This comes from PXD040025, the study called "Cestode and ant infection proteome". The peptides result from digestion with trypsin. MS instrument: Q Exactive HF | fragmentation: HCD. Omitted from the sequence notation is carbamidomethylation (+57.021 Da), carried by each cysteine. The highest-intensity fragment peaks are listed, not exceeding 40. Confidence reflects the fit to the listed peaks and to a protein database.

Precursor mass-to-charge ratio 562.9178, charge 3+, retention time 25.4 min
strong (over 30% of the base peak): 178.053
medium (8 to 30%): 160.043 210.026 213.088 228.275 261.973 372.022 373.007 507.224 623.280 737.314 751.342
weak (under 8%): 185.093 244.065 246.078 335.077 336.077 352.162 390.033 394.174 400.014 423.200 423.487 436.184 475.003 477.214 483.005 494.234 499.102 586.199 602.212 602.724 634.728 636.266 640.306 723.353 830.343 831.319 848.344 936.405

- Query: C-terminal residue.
  The residue is lysine (K).

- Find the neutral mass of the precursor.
  The m/z less the proton mass (1.00728), all multiplied by 3, is 1685.732 Da.

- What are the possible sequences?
  DVHAAEQAQTEACEK
Reliability: almost certain, 99%

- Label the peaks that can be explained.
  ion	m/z
b3	352.162
b4	423.200
y3	436.184
b5	494.234
y4	507.224
b6	623.280
y5	636.266
y6	737.314
b7	751.342
y7-NH3	848.344
y8	936.405

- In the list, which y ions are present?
  y3, y4, y5, y6 and y8.

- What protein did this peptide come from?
  Sorting nexin (DBV15_09483, A0A4S2LDC7, Temnothorax longispinosus), residues 339 to 353 (other genes whose proteins hold it: 1).